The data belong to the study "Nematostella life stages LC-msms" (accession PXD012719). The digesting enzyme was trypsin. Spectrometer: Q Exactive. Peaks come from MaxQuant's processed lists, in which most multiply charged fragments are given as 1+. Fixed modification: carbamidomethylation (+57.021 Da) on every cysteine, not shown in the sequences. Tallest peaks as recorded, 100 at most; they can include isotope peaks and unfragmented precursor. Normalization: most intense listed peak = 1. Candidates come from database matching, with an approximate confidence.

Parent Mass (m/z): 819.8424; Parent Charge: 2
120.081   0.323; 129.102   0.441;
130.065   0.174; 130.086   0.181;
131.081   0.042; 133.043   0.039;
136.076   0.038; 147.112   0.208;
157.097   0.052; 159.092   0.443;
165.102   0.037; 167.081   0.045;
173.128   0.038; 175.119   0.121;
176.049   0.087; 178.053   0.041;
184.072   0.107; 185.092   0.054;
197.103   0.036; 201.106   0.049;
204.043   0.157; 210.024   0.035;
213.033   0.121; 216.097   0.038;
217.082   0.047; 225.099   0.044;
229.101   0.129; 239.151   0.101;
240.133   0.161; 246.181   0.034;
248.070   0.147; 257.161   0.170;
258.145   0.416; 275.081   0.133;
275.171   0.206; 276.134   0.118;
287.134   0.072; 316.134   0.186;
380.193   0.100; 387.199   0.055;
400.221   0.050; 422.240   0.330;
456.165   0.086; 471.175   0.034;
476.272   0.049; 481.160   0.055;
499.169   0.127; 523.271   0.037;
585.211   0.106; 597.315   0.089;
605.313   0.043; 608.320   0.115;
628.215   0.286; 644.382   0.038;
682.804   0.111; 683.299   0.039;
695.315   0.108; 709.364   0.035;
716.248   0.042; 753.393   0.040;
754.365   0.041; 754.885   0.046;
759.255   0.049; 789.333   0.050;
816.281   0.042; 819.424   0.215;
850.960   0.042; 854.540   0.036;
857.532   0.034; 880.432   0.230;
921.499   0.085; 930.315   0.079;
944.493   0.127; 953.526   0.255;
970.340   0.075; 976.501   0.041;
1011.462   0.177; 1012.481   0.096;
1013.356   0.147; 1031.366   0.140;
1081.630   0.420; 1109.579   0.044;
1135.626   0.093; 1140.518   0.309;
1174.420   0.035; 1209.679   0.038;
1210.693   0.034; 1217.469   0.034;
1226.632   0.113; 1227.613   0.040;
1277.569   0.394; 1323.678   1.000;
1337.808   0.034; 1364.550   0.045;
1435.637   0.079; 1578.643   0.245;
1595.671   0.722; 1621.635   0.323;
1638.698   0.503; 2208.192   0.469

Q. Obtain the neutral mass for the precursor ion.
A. With 1.00728 as the proton mass, (m/z − 1.00728) × 2 = 1637.670 Da.

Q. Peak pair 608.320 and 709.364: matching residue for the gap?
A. The spacing comes out at 101.044. That corresponds to threonine (T), residue mass 101.048.

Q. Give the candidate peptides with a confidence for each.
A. (carb)-CASHEMGNTWFQK
Confidence: 90%

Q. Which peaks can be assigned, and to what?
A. {"120.081": "immonium F", "129.102": "y1-H2O", "130.086": "y1-NH3", "133.043": "immonium C(cam)", "147.112": "y1", "159.092": "immonium W", "176.049": "a1", "204.043": "b1", "257.161": "y2-H2O", "258.145": "y2-NH3", "275.081": "b2", "275.171": "y2", "422.240": "y3", "471.175": "a4", "481.160": "b4-H2O", "499.169": "b4", "608.320": "y4", "628.215": "b5", "682.804": "y11++", "709.364": "y5", "759.255": "b6", "816.281": "b7", "880.432": "y7", "930.315": "b8", "1011.462": "y8", "1013.356": "b9-H2O", "1031.366": "b9", "1140.518": "y9", "1277.569": "y10", "1435.637": "y12"}

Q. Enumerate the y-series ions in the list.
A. y1, y2, y3, y4, y5, y7, y8, y9, y10, y11 and y12.